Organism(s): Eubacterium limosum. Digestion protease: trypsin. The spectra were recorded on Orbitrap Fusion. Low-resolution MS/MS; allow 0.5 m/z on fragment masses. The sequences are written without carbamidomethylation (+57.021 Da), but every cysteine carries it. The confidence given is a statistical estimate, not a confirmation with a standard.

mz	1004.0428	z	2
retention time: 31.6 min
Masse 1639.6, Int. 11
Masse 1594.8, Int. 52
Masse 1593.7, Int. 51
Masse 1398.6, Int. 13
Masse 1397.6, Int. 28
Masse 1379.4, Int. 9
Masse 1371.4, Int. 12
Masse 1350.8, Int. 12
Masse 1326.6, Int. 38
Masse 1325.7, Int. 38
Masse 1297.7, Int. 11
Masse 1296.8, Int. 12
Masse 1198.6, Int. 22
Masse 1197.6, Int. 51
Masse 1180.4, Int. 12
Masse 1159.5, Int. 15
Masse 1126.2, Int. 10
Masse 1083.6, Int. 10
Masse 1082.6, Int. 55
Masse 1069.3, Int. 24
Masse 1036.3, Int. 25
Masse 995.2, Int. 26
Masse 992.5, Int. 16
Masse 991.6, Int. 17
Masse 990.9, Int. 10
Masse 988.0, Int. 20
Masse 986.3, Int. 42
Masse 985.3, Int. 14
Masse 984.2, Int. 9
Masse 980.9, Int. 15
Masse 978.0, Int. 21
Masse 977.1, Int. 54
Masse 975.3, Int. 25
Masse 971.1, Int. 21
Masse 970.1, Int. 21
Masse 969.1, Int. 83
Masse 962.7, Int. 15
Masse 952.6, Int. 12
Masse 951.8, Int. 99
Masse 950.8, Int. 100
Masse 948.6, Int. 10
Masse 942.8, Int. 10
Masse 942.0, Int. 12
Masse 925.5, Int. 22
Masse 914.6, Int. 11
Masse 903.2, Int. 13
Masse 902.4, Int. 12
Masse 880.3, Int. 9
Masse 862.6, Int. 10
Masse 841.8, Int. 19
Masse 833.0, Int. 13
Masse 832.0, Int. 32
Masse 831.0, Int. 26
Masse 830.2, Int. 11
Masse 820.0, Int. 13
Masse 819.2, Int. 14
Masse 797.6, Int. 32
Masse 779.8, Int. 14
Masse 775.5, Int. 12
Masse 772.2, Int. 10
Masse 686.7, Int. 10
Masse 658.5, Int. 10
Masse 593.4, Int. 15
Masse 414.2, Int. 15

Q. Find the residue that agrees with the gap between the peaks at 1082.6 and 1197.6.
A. That is a gap of 115.0, so it matches aspartate (D) (residue mass 115.0).

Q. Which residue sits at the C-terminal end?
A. K (lysine).

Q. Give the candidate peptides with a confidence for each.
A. QTLAPVTVDPVNNPLEATK (confidence 99%)

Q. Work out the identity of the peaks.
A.
658.5: y6
772.2: y7 +N
985.3: y9 +VN
1082.6: y10 +P
1197.6: y11 +D
1296.8: y12 +V
1397.6: y13 +T
1593.7: y15 +PV
797.6: y15^2+
414.2: b4
925.5: b9
593.4: b6-17
995.2: prec-18^2+
1083.6: y10 iso1
1198.6: y11 iso1
1297.7: y12 iso1
1398.6: y13 iso1
1594.8: y15 iso1

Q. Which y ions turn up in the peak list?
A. y6, y7, y9, y10, y11, y12, y13 and y15.

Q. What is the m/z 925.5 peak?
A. m/z 925.5 = b9; the first 9 residues (QTLAPVTVD), charge 1+.

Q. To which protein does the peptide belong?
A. Major membrane immunogen, membrane-anchored lipoprotein (PTZ04_04120, A0ABT5UKI5), residues 230 to 248; the same sequence is also encoded elsewhere (other genes: 1).

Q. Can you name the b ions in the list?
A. b4 and b9.